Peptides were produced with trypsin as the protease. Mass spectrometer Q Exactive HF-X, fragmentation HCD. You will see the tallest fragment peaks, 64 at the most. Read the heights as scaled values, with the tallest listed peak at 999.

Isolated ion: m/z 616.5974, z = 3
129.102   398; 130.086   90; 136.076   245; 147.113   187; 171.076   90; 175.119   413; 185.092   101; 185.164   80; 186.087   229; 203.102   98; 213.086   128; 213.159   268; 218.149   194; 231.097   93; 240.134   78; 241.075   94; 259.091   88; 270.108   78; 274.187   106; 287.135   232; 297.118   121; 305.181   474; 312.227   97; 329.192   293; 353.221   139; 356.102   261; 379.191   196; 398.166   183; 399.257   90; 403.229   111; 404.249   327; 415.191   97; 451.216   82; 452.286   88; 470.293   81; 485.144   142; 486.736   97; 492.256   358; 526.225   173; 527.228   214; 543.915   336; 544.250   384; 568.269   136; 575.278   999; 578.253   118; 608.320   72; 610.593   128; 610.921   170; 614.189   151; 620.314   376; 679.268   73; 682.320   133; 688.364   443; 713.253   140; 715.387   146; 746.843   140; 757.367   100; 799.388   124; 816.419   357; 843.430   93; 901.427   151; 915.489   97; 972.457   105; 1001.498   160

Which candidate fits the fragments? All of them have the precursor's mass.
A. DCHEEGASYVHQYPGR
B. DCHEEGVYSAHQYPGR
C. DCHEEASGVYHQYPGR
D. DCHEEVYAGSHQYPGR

D

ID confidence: 99%
Ions assigned: y1 (175.119), y14^3+ isotope (544.250), y5 (620.314), y4 (492.256), y14^3+ (543.915), y3 (329.192), b3 (356.102), imm Y (136.076), y6^2+ (379.191), p-17^3+ (610.921), b5 (614.189), y8 (901.427), b4 (485.144), b6 (713.253), y13^2+ (746.843), y10^2+ (568.269), y12^2+ (682.320), p-18^3+ (610.593), y15^3+ (578.253), y9 (972.457), y6 (757.367), y9^2+ (486.736), y8^2+ (451.216)